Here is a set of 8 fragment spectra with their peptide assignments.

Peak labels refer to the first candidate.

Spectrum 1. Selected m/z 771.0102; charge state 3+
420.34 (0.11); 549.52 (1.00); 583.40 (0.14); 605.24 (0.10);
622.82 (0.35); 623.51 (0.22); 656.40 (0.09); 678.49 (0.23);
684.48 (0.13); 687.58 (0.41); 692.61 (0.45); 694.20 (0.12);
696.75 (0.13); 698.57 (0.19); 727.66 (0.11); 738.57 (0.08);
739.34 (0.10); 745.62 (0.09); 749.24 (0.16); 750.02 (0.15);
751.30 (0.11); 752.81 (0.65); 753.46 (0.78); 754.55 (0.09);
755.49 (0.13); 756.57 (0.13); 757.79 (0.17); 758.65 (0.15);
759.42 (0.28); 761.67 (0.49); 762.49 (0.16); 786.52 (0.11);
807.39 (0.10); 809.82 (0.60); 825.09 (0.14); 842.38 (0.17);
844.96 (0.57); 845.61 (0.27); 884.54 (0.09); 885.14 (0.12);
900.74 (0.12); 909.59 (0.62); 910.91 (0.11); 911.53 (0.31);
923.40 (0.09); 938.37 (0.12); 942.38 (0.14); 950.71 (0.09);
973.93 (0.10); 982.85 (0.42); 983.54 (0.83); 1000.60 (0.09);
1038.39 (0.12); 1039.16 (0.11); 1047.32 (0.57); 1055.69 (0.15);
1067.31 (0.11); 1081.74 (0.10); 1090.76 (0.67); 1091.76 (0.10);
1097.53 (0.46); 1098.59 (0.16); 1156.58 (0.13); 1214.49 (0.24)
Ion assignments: y8 at 1000.60 | y9 at 1097.53 | y9^2 at 549.52 | y10^2 at 622.82 | y11^2 at 687.58 | y12^2 at 752.81 | y13^2 at 809.82 | y14^2 at 844.96 | y15^2 at 909.59 | y16^2 at 982.85 | y17^2 at 1047.32 | y17^3 at 698.57 | y18^2 at 1090.76 | b6 at 694.20 | b7 at 807.39 | b8 at 938.37 | b9 at 1067.31 | b10 at 1214.49 | b11^2 at 656.40 | y6-17 at 739.34 | b5-18 at 605.24 | y9 M+1 at 1098.59
Potential peptides:
#1 MSQFEALMEM[Oxidation]PPFEDHVEK	95%
Mass error: +3.5 ppm | Share of listed intensity explained: 50%

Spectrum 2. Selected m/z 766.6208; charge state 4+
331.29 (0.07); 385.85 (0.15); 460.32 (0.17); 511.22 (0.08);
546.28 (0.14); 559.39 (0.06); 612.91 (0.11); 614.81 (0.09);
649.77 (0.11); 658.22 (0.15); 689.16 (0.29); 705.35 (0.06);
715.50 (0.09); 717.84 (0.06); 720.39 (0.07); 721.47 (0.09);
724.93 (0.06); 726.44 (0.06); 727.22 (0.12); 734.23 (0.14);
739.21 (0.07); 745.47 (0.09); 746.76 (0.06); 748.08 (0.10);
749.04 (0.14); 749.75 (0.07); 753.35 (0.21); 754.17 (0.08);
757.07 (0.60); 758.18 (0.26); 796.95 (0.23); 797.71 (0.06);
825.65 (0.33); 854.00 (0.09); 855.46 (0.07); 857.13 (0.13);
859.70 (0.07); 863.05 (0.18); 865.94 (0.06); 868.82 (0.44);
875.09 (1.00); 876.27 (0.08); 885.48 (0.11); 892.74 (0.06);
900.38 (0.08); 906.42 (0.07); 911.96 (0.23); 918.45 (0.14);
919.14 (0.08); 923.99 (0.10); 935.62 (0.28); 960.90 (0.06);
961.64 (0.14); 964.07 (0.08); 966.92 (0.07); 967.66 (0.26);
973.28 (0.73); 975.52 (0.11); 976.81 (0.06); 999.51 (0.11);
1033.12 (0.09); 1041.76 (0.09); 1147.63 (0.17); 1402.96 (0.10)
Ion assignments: y3 at 331.29 | y4 at 460.32 | y5 at 559.39 | y7^2 at 385.85 | y8 at 885.48 | y9 at 999.51 | y11^2 at 614.81 | y12^2 at 658.22 | b13^2 at 715.50 | b14^2 at 796.95 | b15^2 at 825.65 | b16^2 at 875.09 | b17^2 at 918.45 | b17^3 at 612.91 | b19^2 at 1033.12 | b19^3 at 689.16 | b21^2 at 1147.63 | b24^3 at 868.82 | b25^3 at 911.96 | b26^2 at 1402.96 | b26^3 at 935.62 | b27^3 at 973.28 | y7-17 at 753.35 | b16-18^2 at 865.94 | b20^3 or y14-18^2 at 727.22 | b18^2 or y18-18^2 at 975.52 | y7-17 M+1 at 754.17
Potential peptides:
#1 VLSDKSEHLSFDAYGVSNDNDPNVEAIK	99%
Mass error: +2.3 ppm | Share of listed intensity explained: 58%

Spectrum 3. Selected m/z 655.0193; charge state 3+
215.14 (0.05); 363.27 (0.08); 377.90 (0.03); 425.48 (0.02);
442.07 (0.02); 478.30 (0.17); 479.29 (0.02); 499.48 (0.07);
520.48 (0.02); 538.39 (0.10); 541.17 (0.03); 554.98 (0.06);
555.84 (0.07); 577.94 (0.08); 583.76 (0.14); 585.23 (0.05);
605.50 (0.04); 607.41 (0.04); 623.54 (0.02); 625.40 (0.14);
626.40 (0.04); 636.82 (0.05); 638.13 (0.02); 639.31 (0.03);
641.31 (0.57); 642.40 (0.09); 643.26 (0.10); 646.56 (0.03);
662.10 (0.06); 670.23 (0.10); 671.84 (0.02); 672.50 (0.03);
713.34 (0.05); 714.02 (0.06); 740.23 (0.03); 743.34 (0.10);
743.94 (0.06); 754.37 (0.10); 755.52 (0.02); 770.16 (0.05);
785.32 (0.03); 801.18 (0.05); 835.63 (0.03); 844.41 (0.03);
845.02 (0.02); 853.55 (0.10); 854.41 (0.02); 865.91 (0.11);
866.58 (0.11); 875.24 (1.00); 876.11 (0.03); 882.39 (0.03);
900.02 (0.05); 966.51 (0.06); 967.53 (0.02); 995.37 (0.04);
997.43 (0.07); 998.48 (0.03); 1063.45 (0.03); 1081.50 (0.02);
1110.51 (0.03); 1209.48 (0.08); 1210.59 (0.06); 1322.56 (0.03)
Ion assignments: y3 at 363.27 | y4 at 478.30 | y5 at 641.31 | y6 at 754.37 | y7 at 882.39 | y8 at 997.43 | y8^2 at 499.48 | y9 at 1110.51 | y9^2 at 555.84 | y11^2 at 670.23 | y12^2 at 713.34 | y15^2 at 875.24 | b2 at 215.14 | b5 at 538.39 | b6 at 625.40 | b8 at 853.55 | b9 at 966.51 | b11^2 at 605.50 | b12^2 at 662.10 | b13^2 at 743.34 | y15-18^2 at 865.91 | b6-18 at 607.41 | b16-18^2 at 900.02 | y4 M+1 at 479.29 | b6 M+1 at 626.40 | y5 M+1 at 642.40 | y6 M+1 at 755.52 | b8 M+1 at 854.41 | b9 M+1 at 967.53 | y8 M+1 at 998.48
Potential peptides:
#1 ITPLLSDILDQIYDSEK	90%
Mass error: +8.3 ppm | Share of listed intensity explained: 70%

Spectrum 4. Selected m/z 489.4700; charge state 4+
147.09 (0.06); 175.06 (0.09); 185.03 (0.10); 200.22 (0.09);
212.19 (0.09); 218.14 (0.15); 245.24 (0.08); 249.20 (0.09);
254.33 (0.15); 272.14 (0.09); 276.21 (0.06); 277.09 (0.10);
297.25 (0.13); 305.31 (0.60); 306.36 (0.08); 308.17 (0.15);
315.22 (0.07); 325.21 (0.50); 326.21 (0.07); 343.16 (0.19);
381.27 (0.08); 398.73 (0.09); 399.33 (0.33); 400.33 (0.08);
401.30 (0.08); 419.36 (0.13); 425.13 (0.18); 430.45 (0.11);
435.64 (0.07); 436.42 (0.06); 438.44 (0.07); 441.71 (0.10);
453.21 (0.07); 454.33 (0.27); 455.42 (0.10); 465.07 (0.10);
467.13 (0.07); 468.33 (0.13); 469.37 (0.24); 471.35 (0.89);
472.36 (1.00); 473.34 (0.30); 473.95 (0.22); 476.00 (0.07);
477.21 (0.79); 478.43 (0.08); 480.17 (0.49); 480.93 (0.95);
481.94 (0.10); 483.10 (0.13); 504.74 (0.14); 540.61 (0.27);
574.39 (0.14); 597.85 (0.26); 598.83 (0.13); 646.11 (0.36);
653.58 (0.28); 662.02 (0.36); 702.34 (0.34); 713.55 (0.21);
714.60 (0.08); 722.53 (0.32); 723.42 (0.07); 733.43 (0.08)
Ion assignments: y1 at 175.06 | y6 at 713.55 | y8^2 at 454.33 | y9^2 at 504.74 | y10^2 at 540.61 | y11^2 at 597.85 | y12^2 at 662.02 | b13^2 at 722.53 | b4-18 at 468.33 | b4-17 at 469.37 | b3^2 or y3^2 at 200.22 | y3 or b3 at 399.33 | y6 M+1 at 714.60
Potential peptides:
#1 HNFSM[Oxidation]QDATHGNSISHR	99%
Mass error: +0.5 ppm | Share of listed intensity explained: 21%

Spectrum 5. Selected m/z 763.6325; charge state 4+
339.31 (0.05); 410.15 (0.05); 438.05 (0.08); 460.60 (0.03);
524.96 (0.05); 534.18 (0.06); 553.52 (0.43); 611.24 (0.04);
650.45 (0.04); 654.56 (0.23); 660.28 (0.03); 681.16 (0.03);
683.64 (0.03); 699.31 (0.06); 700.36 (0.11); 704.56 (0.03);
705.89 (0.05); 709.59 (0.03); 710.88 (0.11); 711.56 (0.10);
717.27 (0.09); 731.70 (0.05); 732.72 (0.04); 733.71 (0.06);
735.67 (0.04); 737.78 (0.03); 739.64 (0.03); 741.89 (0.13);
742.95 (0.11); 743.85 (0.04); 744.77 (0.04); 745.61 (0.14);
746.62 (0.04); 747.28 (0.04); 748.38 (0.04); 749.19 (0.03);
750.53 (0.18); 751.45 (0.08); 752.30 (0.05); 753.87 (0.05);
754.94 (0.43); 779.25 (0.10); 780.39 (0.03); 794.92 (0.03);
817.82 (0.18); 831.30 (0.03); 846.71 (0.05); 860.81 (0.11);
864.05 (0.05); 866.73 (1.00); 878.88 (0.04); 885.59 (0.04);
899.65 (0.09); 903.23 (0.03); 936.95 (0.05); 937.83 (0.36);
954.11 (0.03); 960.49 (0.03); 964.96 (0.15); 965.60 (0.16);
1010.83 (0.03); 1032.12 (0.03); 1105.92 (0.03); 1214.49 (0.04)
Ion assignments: y6 at 750.53 | y10^2 at 553.52 | y12^2 at 654.56 | y13^2 at 710.88 | y22^3 at 779.25 | y24^3 at 866.73 | y25^3 at 899.65 | y26^3 at 937.83 | b6 at 717.27 | b6-18 at 699.31 | b6-17 at 700.36 | b18-18^2 at 964.96 | y15^2 or y23^3 at 817.82 | y6 M+1 at 751.45
Potential peptides:
#1 QINVFDGETVEKGDVISDGPSNPHDILR	99%
Mass error: +2.1 ppm | Share of listed intensity explained: 52%

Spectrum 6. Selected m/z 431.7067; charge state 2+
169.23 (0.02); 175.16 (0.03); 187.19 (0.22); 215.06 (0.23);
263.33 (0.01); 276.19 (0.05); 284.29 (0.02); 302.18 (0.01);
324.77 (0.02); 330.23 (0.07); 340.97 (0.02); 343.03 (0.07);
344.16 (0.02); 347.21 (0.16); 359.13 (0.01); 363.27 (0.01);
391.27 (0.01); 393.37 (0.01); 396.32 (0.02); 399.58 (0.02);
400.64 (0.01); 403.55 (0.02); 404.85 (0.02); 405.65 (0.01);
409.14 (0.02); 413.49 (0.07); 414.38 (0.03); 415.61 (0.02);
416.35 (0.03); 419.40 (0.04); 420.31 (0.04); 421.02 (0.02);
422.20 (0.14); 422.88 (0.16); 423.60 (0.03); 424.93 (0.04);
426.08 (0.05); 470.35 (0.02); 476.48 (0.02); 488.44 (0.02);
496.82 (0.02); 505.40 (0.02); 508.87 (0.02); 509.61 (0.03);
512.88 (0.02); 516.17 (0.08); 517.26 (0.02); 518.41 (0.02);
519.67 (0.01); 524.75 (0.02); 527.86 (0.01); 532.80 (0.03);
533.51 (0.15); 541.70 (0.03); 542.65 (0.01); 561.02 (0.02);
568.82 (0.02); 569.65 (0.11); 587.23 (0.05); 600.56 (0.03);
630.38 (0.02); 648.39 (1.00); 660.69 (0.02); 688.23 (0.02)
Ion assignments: y1 at 175.16 | y2 at 276.19 | y3 at 347.21 | y4 at 533.51 | y5 at 648.39 | b2 at 215.06 | b5 at 587.23 | b6 at 688.23 | a2 at 187.19 | precursor-18^2 at 422.88
Potential peptides:
#1 DVDWATR	98%
Mass error: +0.9 ppm | Share of listed intensity explained: 57%

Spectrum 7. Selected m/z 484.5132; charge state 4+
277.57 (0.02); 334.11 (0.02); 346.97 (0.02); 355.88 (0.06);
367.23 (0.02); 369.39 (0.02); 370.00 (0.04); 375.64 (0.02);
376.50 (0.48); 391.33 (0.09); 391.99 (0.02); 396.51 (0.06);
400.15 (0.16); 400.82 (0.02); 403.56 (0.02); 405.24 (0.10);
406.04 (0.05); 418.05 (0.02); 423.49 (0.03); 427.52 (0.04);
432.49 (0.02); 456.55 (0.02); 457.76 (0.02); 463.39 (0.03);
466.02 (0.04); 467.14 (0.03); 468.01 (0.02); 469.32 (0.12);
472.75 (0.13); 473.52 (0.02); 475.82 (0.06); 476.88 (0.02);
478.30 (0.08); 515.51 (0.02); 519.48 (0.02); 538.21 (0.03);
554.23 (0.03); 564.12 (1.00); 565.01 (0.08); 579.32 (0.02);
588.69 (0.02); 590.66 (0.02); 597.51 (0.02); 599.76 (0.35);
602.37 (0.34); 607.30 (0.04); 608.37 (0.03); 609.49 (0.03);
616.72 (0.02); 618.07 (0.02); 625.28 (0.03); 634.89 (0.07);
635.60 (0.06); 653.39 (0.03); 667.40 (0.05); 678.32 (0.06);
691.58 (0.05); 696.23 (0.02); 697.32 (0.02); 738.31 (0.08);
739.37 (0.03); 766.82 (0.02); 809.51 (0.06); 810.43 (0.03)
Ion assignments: y8^2 at 515.51 | y9^2 at 564.12 | y9^3 at 376.50 | y10^2 at 599.76 | y10^3 at 400.15 | y11^2 at 634.89 | y12^2 at 691.58 | y16^3 at 602.37 | b5 at 554.23 | b6 at 667.40 | b7 at 738.31 | b8 at 809.51 | b8^2 or y3-18 at 405.24 | b7 M+1 at 739.37 | b8 M+1 at 810.43
Potential peptides:
#1 MGHIDLAAPVAHIWYLK	99%
Mass error: +0.0 ppm | Share of listed intensity explained: 62%

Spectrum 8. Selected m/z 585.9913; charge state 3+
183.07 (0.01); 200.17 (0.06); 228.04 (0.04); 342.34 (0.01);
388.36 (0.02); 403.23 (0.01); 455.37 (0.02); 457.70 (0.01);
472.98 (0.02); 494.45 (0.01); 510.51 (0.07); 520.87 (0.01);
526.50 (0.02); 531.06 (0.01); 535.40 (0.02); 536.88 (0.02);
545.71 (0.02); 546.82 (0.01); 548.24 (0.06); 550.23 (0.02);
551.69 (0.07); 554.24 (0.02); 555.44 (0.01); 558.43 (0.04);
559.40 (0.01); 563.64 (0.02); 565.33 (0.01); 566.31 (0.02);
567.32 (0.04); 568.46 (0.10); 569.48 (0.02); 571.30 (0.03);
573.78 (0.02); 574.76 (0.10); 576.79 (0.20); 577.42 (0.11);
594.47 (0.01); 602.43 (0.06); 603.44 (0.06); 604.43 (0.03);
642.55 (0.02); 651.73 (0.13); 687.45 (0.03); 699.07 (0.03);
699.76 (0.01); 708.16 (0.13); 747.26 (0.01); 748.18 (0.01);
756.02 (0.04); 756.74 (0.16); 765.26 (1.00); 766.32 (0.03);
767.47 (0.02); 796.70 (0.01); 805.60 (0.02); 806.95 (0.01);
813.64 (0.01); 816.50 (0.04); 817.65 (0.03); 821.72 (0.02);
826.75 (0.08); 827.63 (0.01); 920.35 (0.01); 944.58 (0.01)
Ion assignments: y6 at 558.43 | y7 at 687.45 | y8 at 816.50 | y9^2 at 472.98 | y12^2 at 651.73 | y13^2 at 708.16 | y14^2 at 765.26 | y14^3 at 510.51 | b2 at 228.04 | b9^2 at 535.40 | a2 at 200.17 | y6 M+1 at 559.40
Potential peptides:
#1 NINLDNKKEEGIAGIK	99%
Mass error: -0.3 ppm | Share of listed intensity explained: 47%

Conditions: Species in the dataset: Bathymodiolus thermophilus and Bathymodiolus azoricus. The proteins were cleaved with trypsin. Fragment tolerance: 0.5 m/z.